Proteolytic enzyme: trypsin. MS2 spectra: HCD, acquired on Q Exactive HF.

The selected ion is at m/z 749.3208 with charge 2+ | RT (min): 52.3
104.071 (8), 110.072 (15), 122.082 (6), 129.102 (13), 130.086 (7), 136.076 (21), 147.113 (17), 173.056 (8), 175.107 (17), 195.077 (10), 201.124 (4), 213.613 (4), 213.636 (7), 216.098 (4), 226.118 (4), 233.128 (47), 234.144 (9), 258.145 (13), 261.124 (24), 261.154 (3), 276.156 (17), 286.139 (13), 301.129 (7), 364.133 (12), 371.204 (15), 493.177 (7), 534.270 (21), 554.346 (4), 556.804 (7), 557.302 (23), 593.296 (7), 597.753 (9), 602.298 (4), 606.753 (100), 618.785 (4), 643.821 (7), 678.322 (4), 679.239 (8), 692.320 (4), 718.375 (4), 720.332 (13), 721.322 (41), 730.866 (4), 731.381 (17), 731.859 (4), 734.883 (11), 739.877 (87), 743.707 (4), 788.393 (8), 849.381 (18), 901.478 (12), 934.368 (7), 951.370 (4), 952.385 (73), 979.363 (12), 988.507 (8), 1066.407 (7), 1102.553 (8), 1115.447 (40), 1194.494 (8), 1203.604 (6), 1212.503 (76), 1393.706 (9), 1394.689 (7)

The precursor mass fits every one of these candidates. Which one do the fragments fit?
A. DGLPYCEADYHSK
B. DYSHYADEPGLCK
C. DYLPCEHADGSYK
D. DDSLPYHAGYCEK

Candidate A. Matched b and y ions stand at 12 for A, 1 for B, 1 for C and 2 for D.

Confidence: high, 99%
Identified fragments: 147.113: y1 +K, 234.144: y2 +S, 371.204: y3 +H, 534.270: y4 +Y, 720.332: y6 +AD, 849.381: y7 +E, 952.385: y8 +C, 1115.447: y9 +Y, 1212.503: y10 +P, 606.753: y10^2+, 173.056: b2 +DG, 286.139: b3 +L, 129.102: y1-18, 130.086: y1-17, 934.368: y8-18, 1194.494: y10-18, 597.753: y10-18^2+, 258.145: a3, 233.128: internal PY-28, 261.124: internal PY, 301.129: internal YH, 364.133: internal PYC, 493.177: internal PYCE, 679.239: internal PYCEAD, 110.072: Imm-H, 136.076: Imm-Y